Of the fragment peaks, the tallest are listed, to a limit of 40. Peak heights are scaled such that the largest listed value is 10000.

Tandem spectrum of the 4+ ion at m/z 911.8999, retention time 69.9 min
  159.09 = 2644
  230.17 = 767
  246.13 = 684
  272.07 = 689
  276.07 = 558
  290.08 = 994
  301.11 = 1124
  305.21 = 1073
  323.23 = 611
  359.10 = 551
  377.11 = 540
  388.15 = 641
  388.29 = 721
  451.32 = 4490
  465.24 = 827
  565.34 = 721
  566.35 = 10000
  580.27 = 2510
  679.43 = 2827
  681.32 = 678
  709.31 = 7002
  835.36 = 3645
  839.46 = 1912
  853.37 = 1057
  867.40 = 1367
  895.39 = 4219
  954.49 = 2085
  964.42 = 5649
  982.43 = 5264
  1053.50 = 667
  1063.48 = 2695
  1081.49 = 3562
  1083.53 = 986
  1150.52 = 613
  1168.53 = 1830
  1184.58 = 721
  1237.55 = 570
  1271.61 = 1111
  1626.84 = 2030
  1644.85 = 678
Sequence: (+304.21)-C(+57.02)DEWSVSSN(+0.98)GQIEC(+57.02)ESAESTEDC(+57.02)IDK(+304.21)
P(correct): 80%
Matched peaks: 159.09 immonium W, 272.07 internal EC(+57.02)-H2O, 276.07 internal DC(+57.02), 290.08 internal EC(+57.02), 301.11 internal N(+0.98)GQ, 305.21 whole tag, 359.10 internal C(+57.02)ES-H2O, 377.11 internal C(+57.02)ES, 388.15 internal SN(+0.98)GQ, 451.32 y(1), 465.24 b(1), 566.35 y(2), 580.27 b(2), 679.43 y(3), 681.32 a(3), 709.31 b(3), 839.46 y(4), 867.40 a(4), 895.39 b(4), 954.49 y(5), 964.42 b(5)-H2O, 982.43 b(5), 1053.50 a(6), 1063.48 b(6)-H2O, 1081.49 b(6), 1083.53 y(6), 1150.52 b(7)-H2O, 1168.53 b(7), 1184.58 y(7), 1237.55 b(8)-H2O, 1271.61 y(8)

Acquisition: Species sampled: Rattus norvegicus. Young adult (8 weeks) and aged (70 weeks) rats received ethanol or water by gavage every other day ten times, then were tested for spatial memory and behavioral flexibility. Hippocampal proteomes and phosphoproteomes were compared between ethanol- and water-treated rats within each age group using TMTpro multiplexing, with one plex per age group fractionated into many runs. Sample details: material: hippocampus; time: aged (70 weeks old at start); tmt mix: ethanol gavage and water gavage rats; fraction: 2. The proteins had been digested by trypsin. What were the spectra measured on? Q Exactive HF.